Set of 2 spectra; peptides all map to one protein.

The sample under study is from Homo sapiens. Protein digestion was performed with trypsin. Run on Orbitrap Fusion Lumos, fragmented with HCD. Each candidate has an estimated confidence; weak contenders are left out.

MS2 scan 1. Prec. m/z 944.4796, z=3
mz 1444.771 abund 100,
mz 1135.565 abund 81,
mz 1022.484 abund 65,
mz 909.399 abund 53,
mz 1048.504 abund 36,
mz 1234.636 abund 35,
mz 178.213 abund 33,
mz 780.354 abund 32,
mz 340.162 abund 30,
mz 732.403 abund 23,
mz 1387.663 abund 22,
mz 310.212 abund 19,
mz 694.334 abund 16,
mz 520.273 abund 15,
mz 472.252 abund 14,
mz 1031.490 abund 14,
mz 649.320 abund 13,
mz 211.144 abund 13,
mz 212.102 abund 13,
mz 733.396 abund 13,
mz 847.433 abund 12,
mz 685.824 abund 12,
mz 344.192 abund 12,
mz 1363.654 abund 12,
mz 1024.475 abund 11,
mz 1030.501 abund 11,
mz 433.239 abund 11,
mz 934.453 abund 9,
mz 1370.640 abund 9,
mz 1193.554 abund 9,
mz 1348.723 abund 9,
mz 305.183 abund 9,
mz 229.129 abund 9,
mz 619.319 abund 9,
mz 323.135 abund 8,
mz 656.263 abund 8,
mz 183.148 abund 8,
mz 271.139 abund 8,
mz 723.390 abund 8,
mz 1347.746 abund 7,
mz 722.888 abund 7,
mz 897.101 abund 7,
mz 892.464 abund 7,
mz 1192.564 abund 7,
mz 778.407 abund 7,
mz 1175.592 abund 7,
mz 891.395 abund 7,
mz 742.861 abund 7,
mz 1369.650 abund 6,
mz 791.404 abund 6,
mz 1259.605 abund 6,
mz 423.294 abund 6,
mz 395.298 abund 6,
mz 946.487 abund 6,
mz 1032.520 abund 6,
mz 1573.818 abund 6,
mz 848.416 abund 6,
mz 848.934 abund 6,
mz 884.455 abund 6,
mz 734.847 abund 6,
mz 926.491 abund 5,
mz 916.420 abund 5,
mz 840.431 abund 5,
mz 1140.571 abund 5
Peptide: TK[GG]QFIDSNPNQPLVILEMESGASAK
Reliability: 99%
Peak assignments:
305.183  y3
433.239  y5
520.273  y6
649.320  y7
780.354  y8
909.399  y9
1022.484  y10
1135.565  y11
1234.636  y12
1444.771  y14
722.888  y14 2+
892.464  y17 2+
344.192  b2
472.252  b3
619.319  b4
732.403  b5
847.433  b6
934.453  b7
1048.504  b8
1259.605  b10
1387.663  b11
694.334  b11 2+
742.861  b12 2+
848.934  b14 2+
891.395  y9-H2O
778.407  y15-NH3 2+
1030.501  b8-H2O
1031.490  b8-NH3
1369.650  b11-H2O
1370.640  b11-NH3
685.824  b11-NH3 2+
840.431  b14-NH3 2+
183.148  PL-CO internal
211.144  PL internal
212.102  NP internal
310.212  PLV internal
340.162  PNQ internal
423.294  PLVI internal
723.390  y14 2+ isotope

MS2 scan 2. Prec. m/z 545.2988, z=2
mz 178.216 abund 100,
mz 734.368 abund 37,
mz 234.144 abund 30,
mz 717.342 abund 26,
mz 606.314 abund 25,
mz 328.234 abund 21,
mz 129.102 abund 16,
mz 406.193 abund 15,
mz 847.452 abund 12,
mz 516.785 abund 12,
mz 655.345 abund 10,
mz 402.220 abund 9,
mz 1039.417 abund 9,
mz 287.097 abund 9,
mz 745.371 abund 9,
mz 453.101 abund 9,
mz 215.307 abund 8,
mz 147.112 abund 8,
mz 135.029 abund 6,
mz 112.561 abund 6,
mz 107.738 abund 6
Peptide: K[GG]IQSLGDSK
Reliability: 99%
Peak assignments:
147.112  y1
234.144  y2
406.193  y4
606.314  y6
734.368  y7
847.452  y8
129.102  y1-H2O
717.342  y7-NH3
328.234  a2

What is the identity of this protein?
Alanine--tRNA ligase, cytoplasmic (AARS1, P49588).

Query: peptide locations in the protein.
KIQSLGDSK (396-404), TKQFIDSNPNQPLVILEMESGASAK (845-869).

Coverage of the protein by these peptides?
The peptides include 34 of the 968 residues of the protein (4%).